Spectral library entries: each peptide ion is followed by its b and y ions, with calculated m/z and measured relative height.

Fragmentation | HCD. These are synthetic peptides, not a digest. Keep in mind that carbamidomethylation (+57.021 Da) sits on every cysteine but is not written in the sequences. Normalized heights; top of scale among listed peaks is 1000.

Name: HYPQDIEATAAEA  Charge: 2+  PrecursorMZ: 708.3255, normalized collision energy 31
219.0975|275 <y2>,290.1347|225 <y3>,301.1295|400 <b2>
377.6796|300 <b6 2+>,442.2009|1000 <b7 2+>,477.7194|375 <b8 2+>
526.2408|175 <b4>,528.2433|600 <b9 2+>,641.2678|575 <b5>
754.3519|1000 <b6>,883.3945|800 <b7>,954.4316|700 <b8>
1055.4792|375 <b9>,1126.5164|450 <b10>,1197.5535|525 <b11>

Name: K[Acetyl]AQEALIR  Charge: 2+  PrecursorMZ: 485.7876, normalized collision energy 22
175.1190|200 <y1>,242.1499|650 <b2>,288.2030|190 <y2>
365.2163|50 <y6 2+>,370.2085|160 <b3>,401.2871|120 <y3>
472.3242|220 <y4>,499.2511|40 <b4>,570.2882|60 <b5>
601.3668|290 <y5>,683.3723|130 <b6>,729.4254|1000 <y6>
800.4625|310 <y7>

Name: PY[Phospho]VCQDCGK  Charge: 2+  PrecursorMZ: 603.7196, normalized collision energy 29
147.1128|170 <y1>,204.1343|340 <y2>,341.0897|1000 <b2>
364.1649|840 <y3>,440.1581|450 <b3>,479.1919|230 <y4>
600.1888|280 <b4>,607.2504|190 <y5>,728.2473|160 <b5>
767.2811|550 <y6>,843.2743|610 <b6>,866.3495|900 <y7>
1003.3049|70 <b7>,1060.3264|70 <b8>,1109.3792|530 <y8>

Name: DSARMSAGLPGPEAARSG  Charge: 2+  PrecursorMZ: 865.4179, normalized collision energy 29
319.1725|10 <y3>,390.2096|10 <y4>,430.2045|50 <b4>
461.2467|110 <y5>,561.2449|10 <b5>,648.2770|10 <b6>
687.3420|20 <y7>,719.3141|20 <b7>,728.8699|10 <y15 2+>
744.3635|10 <y8>,764.3884|30 <y16 2+>,776.3356|20 <b8>
784.3859|110 <b16 2+>,807.9045|1000 <y17 2+>,827.9019|30 <b17 2+>
841.4163|260 <y9>,889.4196|210 <b9>,954.5003|20 <y10>
1011.5218|50 <y11>,1043.4939|20 <b11>,1082.5588|20 <y12>
1169.5909|50 <y13>,1269.5892|40 <b13>,1300.6315|40 <y14>

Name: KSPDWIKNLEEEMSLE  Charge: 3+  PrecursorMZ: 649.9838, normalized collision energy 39
148.0604|1000 <y1>,157.0972|10 <b3 2+>,216.1343|120 <b2>
261.1445|230 <y2>,428.2140|70 <b4>,485.2613|40 <b8 2+>
541.8033|20 <b9 2+>,606.3246|40 <b10 2+>,614.2933|110 <b5>
670.8459|30 <b11 2+>,727.3774|150 <b6>,735.3672|40 <b12 2+>
855.4723|20 <b7>,1082.5994|10 <b9>

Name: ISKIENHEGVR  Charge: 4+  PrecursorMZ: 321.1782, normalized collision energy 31
175.1190|810 <y1>,274.1874|80 <y2>,299.1588|560 <y5 2+>
329.2183|120 <b3>,331.2088|1000 <y3>,356.1803|420 <y6 2+>
361.1965|80 <y9 3+>,390.2072|140 <y10 3+>,420.7016|400 <y7 2+>
460.2514|950 <y4>,477.2436|840 <y8 2+>,541.2911|40 <y9 2+>
597.3104|320 <y5>,711.3533|450 <y6>,840.3959|330 <y7>
953.4799|30 <y8>

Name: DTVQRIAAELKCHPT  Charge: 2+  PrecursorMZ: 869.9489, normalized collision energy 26
217.1183|140 <y2>,354.1772|110 <y3>,514.2078|70 <y4>
600.3100|20 <b5>,642.3028|40 <y5>,693.3639|40 <b12 2+>
713.3940|20 <b6>,755.3868|40 <y6>,761.8934|1000 <b13 2+>
784.4312|30 <b7>,810.4197|140 <b14 2+>,812.4354|180 <y14 2+>
855.4683|20 <b8>,884.4294|10 <y7>,955.4666|20 <y8>
984.5109|50 <b9>,1026.5037|10 <y9>,1097.5950|30 <b10>
1225.6899|60 <b11>,1385.7206|20 <b12>,1522.7794|10 <b13>

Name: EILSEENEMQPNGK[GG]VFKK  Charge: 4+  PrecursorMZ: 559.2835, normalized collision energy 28
147.1128|110 <y1>,243.1339|100 <b2>,275.2078|20 <y2>
344.5381|60 <y8 3+>,356.2180|40 <b3>,422.2762|40 <y3>
443.2500|40 <b4>,467.7771|30 <y7 2+>,516.3035|1000 <y8 2+>
580.3328|110 <y9 2+>,645.8530|370 <y10 2+>,710.3743|110 <y11 2+>
767.3958|140 <y12 2+>,815.3781|50 <b7>,820.5040|50 <y6>
831.9171|130 <y13 2+>,896.4384|60 <y14 2+>,939.9543|60 <y15 2+>
944.4207|70 <b8>,1031.5996|230 <y8>

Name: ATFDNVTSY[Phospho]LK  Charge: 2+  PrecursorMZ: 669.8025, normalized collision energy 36
147.1128|70 <y1>,173.0921|200 <b2>,260.1969|120 <y2>
435.1874|50 <b4>,503.2265|270 <y3>,549.2303|20 <b5>
590.2585|420 <y4>,648.2988|20 <b6>,691.3062|1000 <y5>
790.3746|210 <y6>,904.4176|210 <y7>,1019.4445|250 <y8>
1166.5129|120 <y9>

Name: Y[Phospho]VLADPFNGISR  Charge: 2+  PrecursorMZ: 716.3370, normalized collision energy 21
175.1190|40 <y1>,262.1510|110 <y2>,343.1053|480 <b2>
375.2350|10 <y3>,395.7140|20 <y7 2+>,432.2565|70 <y4>
453.2274|20 <y8 2+>,456.1894|650 <b3>,527.2265|360 <b4>
545.2880|380 <y10 2+>,546.2994|50 <y5>,594.8222|30 <y11 2+>
642.2535|400 <b5>,693.3679|20 <y6>,790.4206|1000 <y7>
886.3746|30 <b7>,905.4476|670 <y8>,976.4847|510 <y9>
1000.4176|30 <b8>,1089.5687|260 <y10>,1170.5231|60 <b10>
1257.5552|10 <b11>

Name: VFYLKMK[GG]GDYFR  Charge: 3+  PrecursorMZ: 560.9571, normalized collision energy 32
175.1190|120 <y1>,247.1441|240 <b2>,322.1874|50 <y2>
450.2221|10 <y6 2+>,485.2507|210 <y3>,515.7424|60 <y7 2+>
579.7899|810 <y8 2+>,600.2776|40 <y4>,636.3319|540 <y9 2+>
657.2991|350 <y5>,717.8635|1000 <y10 2+>,791.3978|490 <y11 2+>
899.4370|260 <y6>,1030.4774|490 <y7>,1158.5724|220 <y8>
1271.6565|30 <y9>

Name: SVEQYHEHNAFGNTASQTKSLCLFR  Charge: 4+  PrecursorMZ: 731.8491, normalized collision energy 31
175.1190|296 <y1>,187.1077|778 <b2>,316.1503|148 <b3>
322.1874|111 <y2>,435.2714|111 <y3>,444.2089|111 <b4>
462.2602|111 <y7 2+>,505.7200|185 <b8 2+>,512.7841|74 <y8 2+>
562.7414|407 <b9 2+>,576.8134|37 <y9 2+>,595.3021|259 <y4>
598.2599|444 <b10 2+>,607.2722|37 <b5>,620.3293|333 <y10 2+>
655.8479|185 <y11 2+>,671.7942|74 <b11 2+>,684.6742|74 <y18 3+>
706.3718|148 <y12 2+>,708.3862|222 <y5>,757.3264|74 <b13 2+>
763.3932|185 <y13 2+>,773.3747|296 <y20 3+>,791.9039|667 <y14 2+>
795.4182|1000 <y6>,827.7291|259 <y21 3+>,865.4382|629 <y15 2+>
870.4153|185 <y22 3+>,900.9567|185 <y16 2+>,913.4295|778 <y23 3+>
917.4258|74 <b24 3+>,923.5131|407 <y7>,946.4523|74 <y24 3+>
957.9781|185 <y17 2+>,1010.4326|111 <b8>,1024.5608|444 <y8>
1026.5076|222 <y18 2+>,1091.0289|74 <y19 2+>,1152.6194|148 <y9>
1195.5127|74 <b10>,1239.6514|296 <y10>,1310.6885|111 <y11>

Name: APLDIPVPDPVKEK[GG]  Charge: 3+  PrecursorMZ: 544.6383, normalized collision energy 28
169.0972|40 <b2>,261.1557|30 <y1>,282.1812|20 <b3>
357.7109|610 <y5 2+>,390.1983|30 <y2>,397.2082|160 <b4>
415.2243|20 <y6 2+>,463.7507|900 <y7 2+>,510.2922|720 <b5>
518.2933|160 <y3>,561.8113|40 <y9 2+>,607.3450|290 <b6>
617.3617|80 <y4>,618.3533|40 <y10 2+>,706.4134|580 <b7>
714.4145|1000 <y5>,732.4089|30 <y12 2+>,829.4414|180 <y6>
918.4931|90 <b9>,926.4942|480 <y7>,1122.6154|10 <y9>